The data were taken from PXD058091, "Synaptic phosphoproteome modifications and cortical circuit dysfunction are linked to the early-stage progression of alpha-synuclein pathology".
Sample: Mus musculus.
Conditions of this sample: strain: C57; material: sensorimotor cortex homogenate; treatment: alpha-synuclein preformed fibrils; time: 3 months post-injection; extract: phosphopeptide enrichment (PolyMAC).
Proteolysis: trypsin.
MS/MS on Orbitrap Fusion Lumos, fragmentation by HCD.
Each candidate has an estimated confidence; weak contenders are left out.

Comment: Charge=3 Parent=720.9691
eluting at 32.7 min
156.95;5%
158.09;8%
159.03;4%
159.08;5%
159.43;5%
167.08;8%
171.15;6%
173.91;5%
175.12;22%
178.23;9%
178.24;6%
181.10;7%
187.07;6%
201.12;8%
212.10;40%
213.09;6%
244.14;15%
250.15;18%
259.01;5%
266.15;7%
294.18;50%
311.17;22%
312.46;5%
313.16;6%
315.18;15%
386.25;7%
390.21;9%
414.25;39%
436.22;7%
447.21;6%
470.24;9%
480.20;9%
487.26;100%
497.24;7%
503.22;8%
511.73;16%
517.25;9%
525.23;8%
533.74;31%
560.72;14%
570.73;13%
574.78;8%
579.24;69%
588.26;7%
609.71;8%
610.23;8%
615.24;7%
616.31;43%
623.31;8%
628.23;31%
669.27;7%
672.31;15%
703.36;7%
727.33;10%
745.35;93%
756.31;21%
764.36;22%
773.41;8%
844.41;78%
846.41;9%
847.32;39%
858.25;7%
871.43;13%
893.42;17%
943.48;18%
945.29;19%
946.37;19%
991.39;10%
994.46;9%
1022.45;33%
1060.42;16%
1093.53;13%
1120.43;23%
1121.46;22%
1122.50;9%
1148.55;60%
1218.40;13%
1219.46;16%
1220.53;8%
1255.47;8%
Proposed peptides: {"ASRVPS[+79.9663]S[+79.9663]DEEVVEEPQSR": 0.99}
Elemental formula: C81H135N25O40P2 | Monoisotopic mass: 2159.8773 Da | Mass error: +3.8 ppm | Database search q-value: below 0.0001 | Protein match: 182 kDa tankyrase-1-binding protein (Tnks1bp1, P58871) | Residues: 1606-1623 | Protein's organism: Mus musculus | Measured neutral mass: 2159.885 Da | Order taken from the database: A1-S2, P5-E10, Q16-S17
Identified fragments:
y1 +R: 175.12
y3 +QS: 390.21
y4 +P: 487.26
y4(2+): 244.14
y5 +E: 616.31
y6 +E: 745.35
y7 +V: 844.41
y8 +V: 943.48
b2 +AS: 159.08
b3 +R: 315.18
b3(2+): 158.09
b4 +V: 414.25
b10: 1218.40
b10(2+): 609.71
y4-17: 470.24
y6-18: 727.33
b9-98: 991.39
b10-98: 1120.43
b10-98(2+): 560.72
a4: 386.25